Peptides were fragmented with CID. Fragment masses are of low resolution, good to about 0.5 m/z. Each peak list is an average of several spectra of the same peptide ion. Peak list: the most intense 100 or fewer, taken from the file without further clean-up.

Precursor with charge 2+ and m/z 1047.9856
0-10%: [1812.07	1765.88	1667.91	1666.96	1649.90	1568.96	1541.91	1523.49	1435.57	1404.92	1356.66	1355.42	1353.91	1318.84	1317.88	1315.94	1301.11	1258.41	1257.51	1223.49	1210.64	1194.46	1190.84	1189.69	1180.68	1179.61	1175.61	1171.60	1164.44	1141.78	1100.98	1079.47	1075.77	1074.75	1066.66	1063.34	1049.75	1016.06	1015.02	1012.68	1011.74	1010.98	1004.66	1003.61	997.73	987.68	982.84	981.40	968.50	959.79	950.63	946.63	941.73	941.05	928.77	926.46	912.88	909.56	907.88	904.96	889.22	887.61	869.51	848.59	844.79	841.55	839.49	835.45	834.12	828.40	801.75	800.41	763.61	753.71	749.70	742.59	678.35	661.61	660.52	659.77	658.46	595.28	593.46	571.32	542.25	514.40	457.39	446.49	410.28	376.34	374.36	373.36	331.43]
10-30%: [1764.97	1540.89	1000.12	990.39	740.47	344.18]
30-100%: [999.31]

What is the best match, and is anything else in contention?
[Acetyl]-MLGLGGSC[Carbamidomethyl]LS[Phospho]KEFFDLAK
Certainty: 95%
Next best: [Acetyl]-MLGLGGS[Phospho]C[Carbamidomethyl]LSKEFFDLAK (prob. 5%)

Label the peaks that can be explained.
999.31	precursor-H3PO4++
344.18	b3
740.47	y6
1540.89	y14-H3PO4
1764.97	b15
869.51	y7
1666.96	b15-H3PO4
593.46	y5
446.49	y4
331.43	y3
571.32	b6
457.39	b4
997.73	y8
1649.90	b14
514.40	b5
1541.91	y14-H3PO4 M+1
1066.66	y9-H3PO4
1667.91	b15-H3PO4 M+1
658.46	b7
800.41	b8-H2O
1404.92	b13-H3PO4
1179.61	y10-H3PO4
1765.88	b15 M+1

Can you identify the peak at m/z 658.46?
m/z: 658.46 | Ion: b7 | Description: the first 7 residues (MLGLGGS), charge 1+